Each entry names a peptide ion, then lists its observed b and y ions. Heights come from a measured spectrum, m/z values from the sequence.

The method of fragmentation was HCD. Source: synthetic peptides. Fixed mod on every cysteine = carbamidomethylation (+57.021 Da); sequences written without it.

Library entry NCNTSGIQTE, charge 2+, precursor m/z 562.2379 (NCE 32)
148.0604,"13.3" (y1)
249.1081,"13.6" (y2)
275.0808,"100.0" (b2)
389.1238,"12.9" (b3)
490.1714,"14.0" (b4)
634.2250,"7.2" (b6)
747.3090,"8.6" (b7)

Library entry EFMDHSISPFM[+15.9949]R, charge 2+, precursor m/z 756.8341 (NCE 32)
175.1190,"50.2" (y1)
277.1183,"59.3" (b2)
495.7449,"39.4" (y8++)
553.2584,"17.4" (y9++)
566.2755,"37.8" (y4)
618.7786,"20.1" (y10++)
653.3076,"83.9" (y5)
692.3129,"15.3" (y11++)
747.2767,"39.3" (b6)
766.3916,"47.4" (y6)
853.4236,"100.0" (y7)
860.3607,"17.9" (b7)
947.3928,"23.9" (b8)
990.4825,"26.1" (y8)
1105.5095,"15.1" (y9)
1236.5500,"9.6" (y10)

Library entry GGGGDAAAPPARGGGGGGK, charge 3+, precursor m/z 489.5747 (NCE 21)
115.0502,"5.6" (b2)
172.0717,"4.8" (b3)
229.0931,"5.7" (b4)
344.1201,"18.2" (b5)
415.1572,"13.3" (b6)
455.7463,"100.0" (y11++)
486.1943,"14.4" (b7)
489.2416,"26.9" (y7)
491.2649,"89.6" (y12++)
526.7834,"98.2" (y13++)
557.2314,"13.5" (b8)
562.3020,"63.8" (y14++)
619.8154,"27.0" (y15++)
648.3262,"17.1" (y16++)
676.8369,"11.1" (y17++)

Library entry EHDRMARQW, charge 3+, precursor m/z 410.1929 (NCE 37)
205.0972,"25.7" (y1)
267.1088,"17.5" (b2)
346.1709,"6.5" (y5++)
424.2214,"58.0" (y6++)
448.7114,"48.9" (b7++)
481.7349,"100.0" (y7++)
489.2568,"16.0" (y3)
512.7407,"14.9" (b8++)
550.2643,"23.0" (y8++)
560.2939,"39.8" (y4)
691.3344,"37.8" (y5)

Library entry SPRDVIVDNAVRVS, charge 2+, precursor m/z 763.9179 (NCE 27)
205.1183,"2.9" (y2)
341.1932,"4.6" (b3)
430.2352,"3.4" (y8++)
456.2201,"16.4" (b4)
534.2776,"7.1" (b10++)
645.3679,"100.0" (y6)
661.8624,"38.8" (b12++)
668.3726,"5.6" (b6)
671.8755,"24.9" (y12++)
711.3966,"43.1" (b13++)
720.4019,"18.1" (y13++)
760.3948,"9.8" (y7)
767.4410,"5.4" (b7)
859.4632,"8.5" (y8)
882.4680,"81.8" (b8)
972.5472,"7.2" (y9)
1071.6157,"12.9" (y10)
1186.6426,"6.2" (y11)

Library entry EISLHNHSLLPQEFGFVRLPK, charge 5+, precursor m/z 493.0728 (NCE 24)
147.1128,"11.4" (y1)
244.1656,"15.3" (y2)
306.7132,"7.2" (y5++)
321.8640,"6.0" (y8+++)
380.2474,"9.2" (y6++)
408.7581,"63.0" (y7++)
439.9153,"53.5" (y11+++)
459.7250,"18.2" (b8++)
482.2924,"98.7" (y8++)
513.3508,"6.9" (y4)
516.2671,"36.5" (b9++)
546.8137,"100.0" (y9++)
572.8091,"62.3" (b10++)
610.8430,"26.7" (y10++)
612.4191,"10.7" (y5)
621.3355,"22.3" (b11++)
659.3693,"44.0" (y11++)
685.3647,"7.7" (b12++)
816.5090,"20.7" (y7)

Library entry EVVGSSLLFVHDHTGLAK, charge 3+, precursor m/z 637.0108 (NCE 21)
147.1128,"1.5" (y1)
229.1183,"29.2" (b2)
328.1867,"5.1" (b3)
385.2082,"1.4" (b4)
439.7276,"1.3" (y8++)
472.2402,"1.2" (b5)
489.2618,"2.1" (y9++)
562.7960,"8.6" (y10++)
619.3380,"16.1" (y11++)
675.8801,"10.2" (y12++)
719.3961,"29.4" (y13++)
762.9121,"21.4" (y14++)
791.4229,"100.0" (y15++)
840.9570,"84.3" (y16++)
878.4479,"2.6" (y8)
890.4912,"1.5" (y17++)

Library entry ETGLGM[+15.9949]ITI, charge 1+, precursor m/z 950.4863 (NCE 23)
288.1190,"0.9" (b3)
346.2336,"3.5" (y3)
458.2245,"3.4" (b5)
493.2690,"10.9" (y4)
550.2905,"17.9" (y5)
605.2599,"38.8" (b6)
663.3746,"8.1" (y6)
718.3440,"100.0" (b7)
720.3961,"32.3" (y7)
819.3917,"48.4" (b8)
821.4437,"3.5" (y8)